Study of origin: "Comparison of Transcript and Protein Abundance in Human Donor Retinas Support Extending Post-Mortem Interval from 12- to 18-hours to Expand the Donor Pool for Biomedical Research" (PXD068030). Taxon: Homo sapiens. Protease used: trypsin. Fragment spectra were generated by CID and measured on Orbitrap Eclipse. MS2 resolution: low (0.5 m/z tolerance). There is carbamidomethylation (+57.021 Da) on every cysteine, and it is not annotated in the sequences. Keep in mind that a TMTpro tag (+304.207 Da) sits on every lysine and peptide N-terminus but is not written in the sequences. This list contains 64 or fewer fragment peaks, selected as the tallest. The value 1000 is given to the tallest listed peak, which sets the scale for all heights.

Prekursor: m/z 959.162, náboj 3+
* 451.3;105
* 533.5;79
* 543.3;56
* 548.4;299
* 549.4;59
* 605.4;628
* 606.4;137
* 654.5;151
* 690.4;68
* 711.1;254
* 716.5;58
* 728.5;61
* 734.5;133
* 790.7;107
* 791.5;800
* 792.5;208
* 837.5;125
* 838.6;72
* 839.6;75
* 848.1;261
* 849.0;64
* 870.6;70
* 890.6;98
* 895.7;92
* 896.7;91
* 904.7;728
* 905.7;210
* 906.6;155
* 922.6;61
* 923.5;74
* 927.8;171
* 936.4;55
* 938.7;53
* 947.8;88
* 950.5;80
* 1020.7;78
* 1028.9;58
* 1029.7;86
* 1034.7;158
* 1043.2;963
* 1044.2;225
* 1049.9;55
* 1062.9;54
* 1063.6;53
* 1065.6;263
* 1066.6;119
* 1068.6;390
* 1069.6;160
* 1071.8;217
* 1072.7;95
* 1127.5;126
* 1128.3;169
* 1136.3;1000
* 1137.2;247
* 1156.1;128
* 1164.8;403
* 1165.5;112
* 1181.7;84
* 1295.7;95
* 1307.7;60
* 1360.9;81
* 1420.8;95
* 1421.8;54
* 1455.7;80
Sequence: THFFLN[+0.9840]AGNLCNLNYGEGPK
Probability: 70%
Also possible: THFFLNAGN[+0.9840]LCNLNYGEGPK (25%)
These differ only in where the modification sits.
Organism: Homo sapiens
Neutral mass: 2874.464 Da
Marked peaks, taking the likeliest candidate:
* 451.3;105 = y1
* 533.5;79 = b6²⁺
* 543.3;56 = b2
* 548.4;299 = y2
* 549.4;59 = y2 13C
* 605.4;628 = y3
* 606.4;137 = y3 13C
* 654.5;151 = b9²⁺
* 690.4;68 = b3
* 711.1;254 = b10²⁺
* 716.5;58 = y4-H2O
* 728.5;61 = y10²⁺
* 734.5;133 = y4
* 790.7;107 = ?
* 791.5;800 = y5
* 792.5;208 = y5 13C
* 837.5;125 = b4
* 838.6;72 = b4 13C
* 839.6;75 = ?
* 848.1;261 = b12²⁺
* 849.0;64 = ?
* 870.6;70 = y13²⁺
* 890.6;98 = ?
* 895.7;92 = ?
* 896.7;91 = ?
* 904.7;728 = b13²⁺
* 905.7;210 = ?
* 906.6;155 = ?
* 922.6;61 = a5
* 923.5;74 = ?
* 927.8;171 = ?
* 936.4;55 = y6-H2O
* 938.7;53 = ?
* 947.8;88 = ?
* 950.5;80 = b5
* 1020.7;78 = ?
* 1028.9;58 = ?
* 1029.7;86 = ?
* 1034.7;158 = ?
* 1043.2;963 = b15²⁺
* 1044.2;225 = ?
* 1049.9;55 = ?
* 1062.9;54 = ?
* 1063.6;53 = ?
* 1065.6;263 = b6
* 1066.6;119 = b6 13C
* 1068.6;390 = y7
* 1069.6;160 = y7 13C
* 1071.8;217 = b16²⁺
* 1072.7;95 = ?
* 1127.5;126 = ?
* 1128.3;169 = ?
* 1136.3;1000 = b17²⁺
* 1137.2;247 = ?
* 1156.1;128 = ?
* 1164.8;403 = b18²⁺
* 1165.5;112 = ?
* 1181.7;84 = y8
* 1295.7;95 = y9
* 1307.7;60 = b9
* 1360.9;81 = ?
* 1420.8;95 = b10
* 1421.8;54 = b10 13C
* 1455.7;80 = y10